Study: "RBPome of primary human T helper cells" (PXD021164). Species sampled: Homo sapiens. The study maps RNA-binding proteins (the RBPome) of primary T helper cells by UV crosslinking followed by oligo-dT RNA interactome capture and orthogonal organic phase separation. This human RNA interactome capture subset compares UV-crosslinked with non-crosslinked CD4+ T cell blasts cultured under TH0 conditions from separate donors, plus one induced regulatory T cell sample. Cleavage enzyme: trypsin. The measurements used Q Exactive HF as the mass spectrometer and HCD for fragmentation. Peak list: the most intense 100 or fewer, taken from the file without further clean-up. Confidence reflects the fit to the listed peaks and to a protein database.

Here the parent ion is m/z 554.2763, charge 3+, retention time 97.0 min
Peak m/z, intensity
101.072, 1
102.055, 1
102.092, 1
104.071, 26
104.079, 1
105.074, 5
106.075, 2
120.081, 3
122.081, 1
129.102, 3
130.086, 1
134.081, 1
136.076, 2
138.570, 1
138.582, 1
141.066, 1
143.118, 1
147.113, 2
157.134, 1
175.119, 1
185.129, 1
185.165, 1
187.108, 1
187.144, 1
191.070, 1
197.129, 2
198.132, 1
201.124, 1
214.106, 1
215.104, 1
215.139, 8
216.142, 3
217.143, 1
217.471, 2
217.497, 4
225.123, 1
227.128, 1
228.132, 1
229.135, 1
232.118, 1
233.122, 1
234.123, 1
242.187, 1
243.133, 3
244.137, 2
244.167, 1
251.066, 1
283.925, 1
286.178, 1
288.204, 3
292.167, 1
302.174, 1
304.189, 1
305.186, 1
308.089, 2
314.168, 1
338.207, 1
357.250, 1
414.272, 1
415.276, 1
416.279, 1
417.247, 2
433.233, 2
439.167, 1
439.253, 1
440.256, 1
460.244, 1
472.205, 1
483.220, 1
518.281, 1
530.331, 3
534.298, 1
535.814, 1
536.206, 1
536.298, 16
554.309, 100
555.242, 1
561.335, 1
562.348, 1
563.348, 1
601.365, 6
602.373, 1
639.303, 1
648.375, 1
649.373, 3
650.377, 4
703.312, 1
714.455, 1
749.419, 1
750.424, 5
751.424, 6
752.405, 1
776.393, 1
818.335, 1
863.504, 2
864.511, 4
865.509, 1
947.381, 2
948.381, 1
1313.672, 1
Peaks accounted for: 102.06 imm E; 136.08 imm Y; 175.12 y1; 197.13 b2; 288.20 y2; 417.25 y3; 483.22 b4; 530.33 y4; 601.37 y5; 602.37 y5 13C; 703.31 b6; 714.46 y6; 818.34 b7; 947.38 b8; 948.38 b8 13C
Call: VPD[Carbamidomethyl]NYGDEIAIELR - unlikely, 20%; [Carbamidomethyl]-VPDNYGDEIAIELR - unlikely, 15%
The fragments leave the site open.
Neutral mass: 1659.807 Da